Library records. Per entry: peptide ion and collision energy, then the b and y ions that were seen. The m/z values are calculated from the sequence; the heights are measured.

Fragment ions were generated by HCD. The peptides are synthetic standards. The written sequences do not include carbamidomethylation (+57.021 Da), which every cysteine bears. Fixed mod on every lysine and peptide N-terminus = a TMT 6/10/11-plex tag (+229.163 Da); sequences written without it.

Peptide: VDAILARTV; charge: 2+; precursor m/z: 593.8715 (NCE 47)
118.086:30 = y1
219.134:120 = y2
329.239:40 = b1
375.235:40 = y3
444.266:350 = b2
446.272:70 = y4
484.808:30 = b7 2+
515.303:1000 = b3
559.356:60 = y5
628.387:640 = b4
672.440:30 = y6
741.471:160 = b5
743.477:150 = y7
812.508:70 = b6
858.504:10 = y8

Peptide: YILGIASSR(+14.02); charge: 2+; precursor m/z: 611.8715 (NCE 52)
189.135:580 = y1
276.167:90 = y2
363.199:50 = y3
393.234:1000 = b1
434.236:50 = y4
506.318:490 = b2
547.320:20 = y5
604.341:60 = y6
619.402:210 = b3
676.423:410 = b4
717.425:30 = y7
789.507:40 = b5
830.509:20 = y8
860.544:10 = b6

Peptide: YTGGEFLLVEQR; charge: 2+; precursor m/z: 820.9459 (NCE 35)
175.119:440 = y1
303.178:1000 = y2
393.234:490 = b1
432.220:90 = y3
494.281:160 = b2
531.289:70 = y4
551.303:60 = b3
608.324:50 = b4
644.373:70 = y5
737.367:300 = b5
757.457:60 = y6
884.435:360 = b6
904.525:110 = y7
997.519:320 = b7
1033.568:10 = y8
1090.589:30 = y9
1110.603:200 = b8
1147.611:120 = y10
1209.672:80 = b9
1248.658:200 = y11
1338.714:70 = b10
1466.773:40 = b11

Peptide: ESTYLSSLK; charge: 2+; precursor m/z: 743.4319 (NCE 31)
359.213:770 = b1
376.276:830 = y1
446.245:400 = b2
489.360:300 = y2
547.292:510 = b3
576.392:410 = y3
663.424:1000 = y4
710.356:650 = b4
776.508:690 = y5
823.440:740 = b5
910.472:300 = b6
939.571:460 = y6
997.504:310 = b7
1040.619:300 = y7
1110.588:360 = b8
1127.651:780 = y8

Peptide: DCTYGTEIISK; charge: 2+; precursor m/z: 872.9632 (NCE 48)
345.197:1000 = b1
376.276:210 = y1
463.308:290 = y2
505.228:500 = b2
576.392:100 = y3
606.275:350 = b3
769.339:130 = b4
826.360:200 = b5
927.408:70 = b6
1056.451:80 = b7

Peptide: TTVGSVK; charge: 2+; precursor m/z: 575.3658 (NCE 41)
331.218:610 = b1
376.276:1000 = y1
432.266:650 = b2
475.344:280 = y2
531.334:330 = b3
562.376:300 = y3
588.355:320 = b4
619.398:960 = y4
675.387:550 = b5
718.466:320 = y5
774.456:240 = b6
819.514:490 = y6

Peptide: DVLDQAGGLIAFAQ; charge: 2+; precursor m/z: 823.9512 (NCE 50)
147.076:340 = y1
218.114:130 = y2
345.197:1000 = b1
444.266:600 = b2
557.350:400 = b3
672.377:730 = b4
800.435:260 = b5
871.472:70 = b6
928.494:130 = b7
985.515:200 = b8
1098.599:20 = b9

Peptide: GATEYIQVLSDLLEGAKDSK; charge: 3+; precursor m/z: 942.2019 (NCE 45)
287.192:110 = b1
358.229:200 = b2
376.276:140 = y1
459.276:200 = b3
463.308:390 = y2
532.329:70 = y6 2+
578.335:90 = y3
588.319:880 = b4
653.393:20 = y8 2+
709.935:50 = y9 2+
751.382:1000 = b5
864.466:500 = b6
867.506:20 = y12 2+
935.593:50 = y4
992.525:440 = b7
1063.651:110 = y6
1091.593:120 = b8
1192.694:60 = y7
1305.778:30 = y8
1406.736:50 = b11
1620.921:20 = y11

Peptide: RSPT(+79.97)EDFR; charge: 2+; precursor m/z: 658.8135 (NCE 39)
175.119:160 = y1
322.187:1000 = y2
386.271:70 = b1
437.214:30 = y3
473.303:40 = b2
566.257:10 = y4
995.440:20 = b6